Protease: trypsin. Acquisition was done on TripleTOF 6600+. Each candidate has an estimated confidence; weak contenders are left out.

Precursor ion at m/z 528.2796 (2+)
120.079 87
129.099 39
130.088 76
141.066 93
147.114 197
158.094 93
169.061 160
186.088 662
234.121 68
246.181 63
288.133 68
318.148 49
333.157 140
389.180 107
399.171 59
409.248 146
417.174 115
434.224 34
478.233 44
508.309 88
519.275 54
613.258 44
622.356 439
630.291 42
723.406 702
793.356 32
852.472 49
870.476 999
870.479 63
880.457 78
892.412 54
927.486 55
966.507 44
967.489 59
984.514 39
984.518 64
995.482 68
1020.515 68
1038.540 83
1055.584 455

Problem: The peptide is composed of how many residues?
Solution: 9 residues long.

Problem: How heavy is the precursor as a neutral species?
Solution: With 1.00728 as the proton mass, (m/z − 1.00728) × 2 = 1054.545 Da.

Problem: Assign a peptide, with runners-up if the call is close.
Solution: ANFTNVYVK (99%)

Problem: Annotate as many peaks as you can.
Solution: {"imm(F)": 120.079, "y1-NH3": 130.088, "y1": 147.114, "a2": 158.094, "b2-NH3": 169.061, "b2": 186.088, "y2": 246.181, "b3": 333.157, "y3": 409.248, "b4-NH3": 417.174, "int. TNVY": 478.233, "y4": 508.309, "p-H2O++": 519.275, "y5": 622.356, "b6-NH3": 630.291, "y6": 723.406, "b7-NH3": 793.356, "y7-H2O": 852.472, "y7": 870.476, "b8-NH3": 892.412, "y8-H2O": 966.507, "y8-NH3": 967.489, "y8": 984.514}

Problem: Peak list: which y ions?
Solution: y1, y2, y3, y4, y5, y6, y7 and y8.

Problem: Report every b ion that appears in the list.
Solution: b2 and b3.

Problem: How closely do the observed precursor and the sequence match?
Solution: m/z calculated: 528.2796. Resulting error: -0.1 ppm.

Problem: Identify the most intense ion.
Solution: The signal at m/z 870.476 corresponds to y7, namely the last 7 residues (FTNVYVK), charge 1+.